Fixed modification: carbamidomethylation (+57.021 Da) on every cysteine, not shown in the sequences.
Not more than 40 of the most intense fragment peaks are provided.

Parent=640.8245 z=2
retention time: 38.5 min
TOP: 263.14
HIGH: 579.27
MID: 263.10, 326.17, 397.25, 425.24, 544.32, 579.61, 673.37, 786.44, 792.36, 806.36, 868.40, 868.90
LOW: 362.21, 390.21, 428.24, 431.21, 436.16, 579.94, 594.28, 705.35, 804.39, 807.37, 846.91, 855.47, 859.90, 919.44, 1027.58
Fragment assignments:
263.14: y2 +PF
362.21: y3 +V
431.21: b4
594.28: b5 +Y
806.36: b7 +PD
919.44: b8 +I
326.17: int(PDI)
425.24: int(PDIV)
Proposed sequence: ITTDYPDIVPF [very strong]
Mods: none
Chemical formula: C61H89N11O19
Monoisotopic mass: 1279.6336 Da
Error: +0.6 ppm
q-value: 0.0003
Protein match: Peptidase, M3 (Thimet oligopeptidase) family (MXAN_5836, Q1D050)
Protein positions: 236-246
Neutral mass: 1279.634 Da
Termini: one end was not made by the enzyme
Stretches of unproven order: I1-D4, P6-D7, P10-F11

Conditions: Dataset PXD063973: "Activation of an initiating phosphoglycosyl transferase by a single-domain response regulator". Sample species: Myxococcus xanthus DK 1622. The sample: strain: DK1622 background; material: cells. Digestion enzyme: trypsin. The mass spectrometer used was Orbitrap Exploris 480, with HCD as the fragmentation method.